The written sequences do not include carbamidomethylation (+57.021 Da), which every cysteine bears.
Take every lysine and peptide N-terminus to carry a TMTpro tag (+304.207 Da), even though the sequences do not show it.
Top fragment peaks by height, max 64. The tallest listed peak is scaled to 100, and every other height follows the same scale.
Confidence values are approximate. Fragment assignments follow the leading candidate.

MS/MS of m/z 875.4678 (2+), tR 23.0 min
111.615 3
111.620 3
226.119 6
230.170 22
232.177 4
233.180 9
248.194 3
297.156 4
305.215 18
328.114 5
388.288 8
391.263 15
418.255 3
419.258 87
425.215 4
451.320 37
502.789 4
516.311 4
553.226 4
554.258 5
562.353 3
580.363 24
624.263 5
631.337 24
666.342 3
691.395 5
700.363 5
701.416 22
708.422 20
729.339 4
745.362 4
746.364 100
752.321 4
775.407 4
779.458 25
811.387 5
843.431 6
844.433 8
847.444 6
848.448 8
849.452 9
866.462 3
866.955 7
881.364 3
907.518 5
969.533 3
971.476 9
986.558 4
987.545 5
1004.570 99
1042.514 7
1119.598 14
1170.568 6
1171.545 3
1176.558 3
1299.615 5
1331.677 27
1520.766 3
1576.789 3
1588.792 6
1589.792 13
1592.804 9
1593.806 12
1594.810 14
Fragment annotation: internal PQ = 226.119, internal PQA = 297.156, cleaved tag = 305.215, internal PDD = 328.114, a1 = 391.263, b1 = 419.258, internal PQAQ = 425.215, y1 = 451.320, y6^2+ = 502.789, b2 = 516.311, internal PDDPQ = 553.226, internal PQAQE = 554.258, y2-H2O = 562.353, y2 = 580.363, internal PDDPQA = 624.263, b3 = 631.337, y9^2+ = 666.342, y3-NH3 = 691.395, y3 = 708.422, b4-NH3 = 729.339, b4 = 746.364, y4 = 779.458, prec-H2O^2+ = 866.462, prec-NH3^2+ = 866.955, y5 = 907.518, b6 = 971.476, y6-H2O = 986.558, y6-NH3 = 987.545, y6 = 1004.570, b7 = 1042.514, y7 = 1119.598, b8 = 1170.568, b9 = 1299.615, y9 = 1331.677
Putative peptide: NPDDPQAQEK - very high
Molecular formula: C62[13C]14H122N16[15N]4O26 | Explained intensity: 74% | Protein match: DnaJ homolog subfamily B member 11 (DNAJB11, Q9UBS4) | Position in protein: 57-66 | Protein's organism: Homo sapiens

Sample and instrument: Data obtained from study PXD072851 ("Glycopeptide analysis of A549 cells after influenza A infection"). Sample conditions: organism: Homo sapiens; influenza A virus; strain: A549; material: cells; fraction: F14. Proteolysis was carried out with trypsin. Fragmentation by HCD.